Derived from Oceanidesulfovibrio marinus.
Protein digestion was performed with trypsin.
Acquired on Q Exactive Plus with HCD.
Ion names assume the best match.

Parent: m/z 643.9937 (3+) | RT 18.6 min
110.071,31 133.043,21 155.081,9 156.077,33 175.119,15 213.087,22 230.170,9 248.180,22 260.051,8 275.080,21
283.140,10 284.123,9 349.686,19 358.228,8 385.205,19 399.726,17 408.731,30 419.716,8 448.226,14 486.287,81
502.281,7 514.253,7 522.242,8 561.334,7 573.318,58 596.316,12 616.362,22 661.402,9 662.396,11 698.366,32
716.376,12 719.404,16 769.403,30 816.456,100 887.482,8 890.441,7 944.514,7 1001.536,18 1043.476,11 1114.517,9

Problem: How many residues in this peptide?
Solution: 18 residues.

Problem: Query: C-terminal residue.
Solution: Residue: arginine (R).

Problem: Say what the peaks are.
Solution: 175.119 [y1 +R], 561.334 [y5], 719.404 [y7 +GT], 816.456 [y8 +P], 408.731 [y8²⁺], 944.514 [y10 +GA], 1001.536 [y11 +G], 358.228 [b2 +[TMT6plex]-GA], 486.287 [b3 +Q], 698.366 [b5 +PD], 769.403 [b6 +A], 1043.476 [b9 +C[Carbamidomethyl]GG], 1114.517 [b10 +A], 399.726 [y8-H2O²⁺], 155.081 [PG internal], 213.087 [PD internal], 275.080 [C[Carbamidomethyl]GG internal], 283.140 [GGAP internal], 284.123 [PDA internal], 133.043 [Imm-C(cam)], 230.170 [cleaved tag]

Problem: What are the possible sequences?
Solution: [TMT6plex]-GAQPDAC[Carbamidomethyl]GGAPGTATTLR (0.99)